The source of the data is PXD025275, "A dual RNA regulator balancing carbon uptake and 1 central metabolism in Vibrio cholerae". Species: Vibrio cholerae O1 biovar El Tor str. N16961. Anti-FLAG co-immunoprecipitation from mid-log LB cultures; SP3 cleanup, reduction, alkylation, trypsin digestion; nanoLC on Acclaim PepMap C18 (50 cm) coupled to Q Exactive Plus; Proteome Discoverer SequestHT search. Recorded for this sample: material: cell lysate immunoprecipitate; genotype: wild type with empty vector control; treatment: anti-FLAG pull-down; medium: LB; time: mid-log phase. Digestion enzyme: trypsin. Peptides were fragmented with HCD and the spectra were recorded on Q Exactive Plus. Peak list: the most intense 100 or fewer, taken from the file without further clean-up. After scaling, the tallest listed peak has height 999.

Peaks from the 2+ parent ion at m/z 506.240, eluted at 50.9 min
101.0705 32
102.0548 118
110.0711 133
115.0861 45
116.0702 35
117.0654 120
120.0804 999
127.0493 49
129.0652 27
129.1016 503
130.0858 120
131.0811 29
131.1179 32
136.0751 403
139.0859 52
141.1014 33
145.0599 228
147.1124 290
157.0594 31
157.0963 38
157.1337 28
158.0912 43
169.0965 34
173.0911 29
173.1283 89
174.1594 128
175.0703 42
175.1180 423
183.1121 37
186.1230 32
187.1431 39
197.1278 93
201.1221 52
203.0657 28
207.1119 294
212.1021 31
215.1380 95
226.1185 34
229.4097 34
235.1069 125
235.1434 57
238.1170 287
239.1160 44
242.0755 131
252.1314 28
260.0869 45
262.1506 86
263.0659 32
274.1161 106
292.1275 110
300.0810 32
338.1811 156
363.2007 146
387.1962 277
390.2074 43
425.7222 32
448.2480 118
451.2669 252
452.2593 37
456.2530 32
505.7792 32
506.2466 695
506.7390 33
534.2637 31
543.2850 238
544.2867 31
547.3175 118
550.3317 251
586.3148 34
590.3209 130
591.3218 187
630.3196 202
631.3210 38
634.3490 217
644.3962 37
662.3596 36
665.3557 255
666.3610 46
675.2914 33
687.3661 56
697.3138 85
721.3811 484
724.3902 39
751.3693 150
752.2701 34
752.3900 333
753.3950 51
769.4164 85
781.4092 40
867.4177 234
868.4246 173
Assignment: GSDSDVIYR (0.99)
PTMs: none; Formula: C42H66N12O17; Monoisotopic mass: 1010.4669 Da; Bond coverage: 7 of 8; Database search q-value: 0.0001; Source protein: Maltose/maltodextrin import ATP-binding protein MalK (malK, Q9KL04); Protein positions: 320-328; Species: Vibrio cholerae; Order not fixed by the main ion series: G1-S2
Interpreted peaks: 117.0654 = a2; 127.0493 = b2-H2O; 136.0751 = Y immonium; 145.0599 = b2; 158.0912 = y1-NH3; 175.1180 = y1; 242.0755 = b3-H2O; 260.0869 = b3; 338.1811 = y2; 451.2669 = y3; 550.3317 = y4; 665.3557 = y5; 666.3610 = y5 13C; 752.3900 = y6; 753.3950 = y6 13C; 867.4177 = y7; 868.4246 = y7 13C